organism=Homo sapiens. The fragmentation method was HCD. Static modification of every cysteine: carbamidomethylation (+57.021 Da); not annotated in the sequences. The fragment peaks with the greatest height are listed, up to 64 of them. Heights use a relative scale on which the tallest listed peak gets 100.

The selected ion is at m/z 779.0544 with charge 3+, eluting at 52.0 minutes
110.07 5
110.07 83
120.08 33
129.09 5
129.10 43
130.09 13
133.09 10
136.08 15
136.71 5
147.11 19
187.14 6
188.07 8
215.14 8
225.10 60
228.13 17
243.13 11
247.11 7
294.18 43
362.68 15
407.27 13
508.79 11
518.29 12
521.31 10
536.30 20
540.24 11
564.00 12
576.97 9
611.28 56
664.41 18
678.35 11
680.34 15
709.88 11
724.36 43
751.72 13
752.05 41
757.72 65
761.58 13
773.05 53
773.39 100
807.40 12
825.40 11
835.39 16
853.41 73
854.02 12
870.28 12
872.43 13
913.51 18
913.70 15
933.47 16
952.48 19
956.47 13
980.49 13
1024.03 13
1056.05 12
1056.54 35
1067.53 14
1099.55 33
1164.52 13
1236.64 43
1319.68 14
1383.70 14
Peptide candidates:
- HSSIDALEVM(+15.99)SDQELKELFK (very high, 99%)
Mods: oxidation on M10
Formula: C101H163N25O36S
Mass error: +0.0 ppm
Explained intensity: 70%
Species: Homo sapiens
Measured neutral mass: 2334.141 Da
Stretches of unproven order: S3-D5, S11-L15
Fragment ions:
110.07 5 unknown
110.07 83 H immonium
120.08 33 F immonium
129.09 5 unknown
129.10 43 y1-H2O
130.09 13 y1-NH3
133.09 10 unknown
136.08 15 unknown
136.71 5 unknown
147.11 19 y1
187.14 6 unknown
188.07 8 unknown
215.14 8 int(LE-CO)
225.10 60 b2
228.13 17 unknown
243.13 11 int(LE)
247.11 7 int(VM(+15.99))
294.18 43 y2
362.68 15 b7++
407.27 13 y3
508.79 11 y8-H2O++
518.29 12 y4-H2O
521.31 10 unknown
536.30 20 y4
540.24 11 b5
564.00 12 unknown
576.97 9 unknown
611.28 56 b6
664.41 18 y5
678.35 11 unknown
680.34 15 unknown
709.88 11 unknown
724.36 43 b7
751.72 13 unknown
752.05 41 unknown
757.72 65 p-CH4SO+++
761.58 13 unknown
773.05 53 p-H2O+++
773.39 100 p-NH3+++
807.40 12 unknown
825.40 11 unknown
835.39 16 b8-H2O
853.41 73 b8
854.02 12 unknown
870.28 12 unknown
872.43 13 unknown
913.51 18 unknown
913.70 15 unknown
933.47 16 unknown
952.48 19 b9
956.47 13 unknown
980.49 13 unknown
1024.03 13 y18-CH4SO++
1056.05 12 y18++
1056.54 35 unknown
1067.53 14 unknown
1099.55 33 y19++
1164.52 13 unknown
1236.64 43 y10
1319.68 14 unknown
1383.70 14 y11